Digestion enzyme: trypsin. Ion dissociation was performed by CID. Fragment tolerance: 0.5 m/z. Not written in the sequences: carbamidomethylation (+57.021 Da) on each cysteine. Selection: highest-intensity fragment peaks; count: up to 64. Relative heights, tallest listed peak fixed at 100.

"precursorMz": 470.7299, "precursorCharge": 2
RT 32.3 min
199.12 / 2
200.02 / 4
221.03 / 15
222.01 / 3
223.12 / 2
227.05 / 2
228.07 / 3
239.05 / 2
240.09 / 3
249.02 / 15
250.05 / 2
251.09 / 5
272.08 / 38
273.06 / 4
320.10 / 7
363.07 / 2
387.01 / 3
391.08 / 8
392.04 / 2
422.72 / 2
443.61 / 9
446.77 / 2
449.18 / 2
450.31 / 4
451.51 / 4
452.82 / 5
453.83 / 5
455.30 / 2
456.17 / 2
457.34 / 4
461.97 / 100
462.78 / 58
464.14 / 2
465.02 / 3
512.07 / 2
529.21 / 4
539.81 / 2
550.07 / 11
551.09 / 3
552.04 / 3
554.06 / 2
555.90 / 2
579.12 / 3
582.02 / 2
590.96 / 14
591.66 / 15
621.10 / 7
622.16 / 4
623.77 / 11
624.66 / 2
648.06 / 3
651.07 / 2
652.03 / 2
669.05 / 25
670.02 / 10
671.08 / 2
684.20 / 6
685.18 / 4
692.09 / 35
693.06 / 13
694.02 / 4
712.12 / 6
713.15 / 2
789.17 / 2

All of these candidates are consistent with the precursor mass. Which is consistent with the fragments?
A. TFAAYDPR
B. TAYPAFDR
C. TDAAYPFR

Answer: A
Count the b and y ions that match: 10 for A, 1 for B and 2 for C.

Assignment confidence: 99%
Labelled peaks:
221.03  a2
249.02  b2
272.08  y2
320.10  b3
387.01  y3
391.08  b4
392.04  b4 M+1
461.97  precursor-H2O(2+)
550.07  y4
551.09  y4 M+1
554.06  b5
621.10  y5
651.07  b6-H2O
669.05  b6
670.02  b6 M+1
692.09  y6
693.06  y6 M+1